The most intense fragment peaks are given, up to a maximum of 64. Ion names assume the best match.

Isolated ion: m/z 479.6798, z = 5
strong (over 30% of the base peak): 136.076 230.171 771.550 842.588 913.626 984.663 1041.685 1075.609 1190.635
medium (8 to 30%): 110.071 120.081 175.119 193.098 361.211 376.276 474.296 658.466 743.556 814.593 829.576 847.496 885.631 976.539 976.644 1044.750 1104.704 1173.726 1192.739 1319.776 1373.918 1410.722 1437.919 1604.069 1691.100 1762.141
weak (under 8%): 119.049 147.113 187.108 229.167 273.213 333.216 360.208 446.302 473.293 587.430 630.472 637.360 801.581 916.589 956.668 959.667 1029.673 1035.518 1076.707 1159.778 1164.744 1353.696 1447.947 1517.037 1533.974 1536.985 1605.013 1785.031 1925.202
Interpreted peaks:
175.119,y1
847.496,y5
976.539,y6
1075.609,y7
1190.635,y8
1353.696,y9
1410.722,y10
587.430,b1
658.466,b2
771.550,b3
842.588,b4
913.626,b5
984.663,b6
1041.685,b7
1319.776,b9
630.472,a2
743.556,a3
814.593,a4
885.631,a5
956.668,a6
136.076,immonium Y
230.171,intact tag
Peptide call: [TMT6plex]-K[TMT6plex]ALAAAGYDVEK[TMT6plex]NNSR (almost certain, 99%)
Precursor mass error: -0.4 ppm
Intensity explained: 64%
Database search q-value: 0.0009
Order not fixed by the main ion series: K12-S15

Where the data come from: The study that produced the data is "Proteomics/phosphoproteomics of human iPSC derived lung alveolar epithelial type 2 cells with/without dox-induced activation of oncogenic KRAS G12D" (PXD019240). This sample is of Homo sapiens origin. Sample conditions: strain: iPSC line with NKX2-1 GFP and SFTPC tdTomato reporters; material: iPSC-derived alveolar epithelial type 2 cells; genotype: doxycycline-inducible KRAS G12D in AAVS1; extract: whole proteome; tmt mix: doxycycline vs vehicle. Peptides were generated by digestion with trypsin. The instrument used was Q Exactive HF-X. Fragments with a clear isotope pattern were recalculated as singly charged ions.